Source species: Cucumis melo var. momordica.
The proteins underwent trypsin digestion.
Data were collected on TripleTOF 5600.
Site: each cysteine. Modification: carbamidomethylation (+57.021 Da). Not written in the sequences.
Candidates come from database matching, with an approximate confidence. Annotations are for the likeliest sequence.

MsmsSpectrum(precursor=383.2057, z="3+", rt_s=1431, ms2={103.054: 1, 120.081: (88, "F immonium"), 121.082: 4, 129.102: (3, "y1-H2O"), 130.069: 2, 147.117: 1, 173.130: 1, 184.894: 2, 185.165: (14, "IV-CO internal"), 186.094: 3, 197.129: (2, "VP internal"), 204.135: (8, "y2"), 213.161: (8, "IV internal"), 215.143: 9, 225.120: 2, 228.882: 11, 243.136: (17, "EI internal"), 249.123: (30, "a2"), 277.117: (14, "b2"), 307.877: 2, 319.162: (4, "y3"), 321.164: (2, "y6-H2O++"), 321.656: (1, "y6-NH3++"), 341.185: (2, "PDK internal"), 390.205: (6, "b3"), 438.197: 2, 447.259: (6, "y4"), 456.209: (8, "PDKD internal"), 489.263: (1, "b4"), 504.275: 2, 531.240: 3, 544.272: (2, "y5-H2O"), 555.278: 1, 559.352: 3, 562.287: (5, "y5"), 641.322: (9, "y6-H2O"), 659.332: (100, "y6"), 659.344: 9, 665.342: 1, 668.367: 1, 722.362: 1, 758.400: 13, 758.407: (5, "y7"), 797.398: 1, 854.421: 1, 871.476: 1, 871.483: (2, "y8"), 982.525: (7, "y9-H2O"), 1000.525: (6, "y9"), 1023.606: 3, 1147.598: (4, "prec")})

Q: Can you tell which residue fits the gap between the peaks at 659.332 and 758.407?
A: That is a gap of 99.075, so it matches valine (V) (residue mass 99.068).

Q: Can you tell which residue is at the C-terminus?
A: Lysine, i.e. K.

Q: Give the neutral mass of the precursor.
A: The expression (m/z − 1.00728) × 3 evaluates to 1146.595 Da.

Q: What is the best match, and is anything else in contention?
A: FEIVPDKDGK (99%)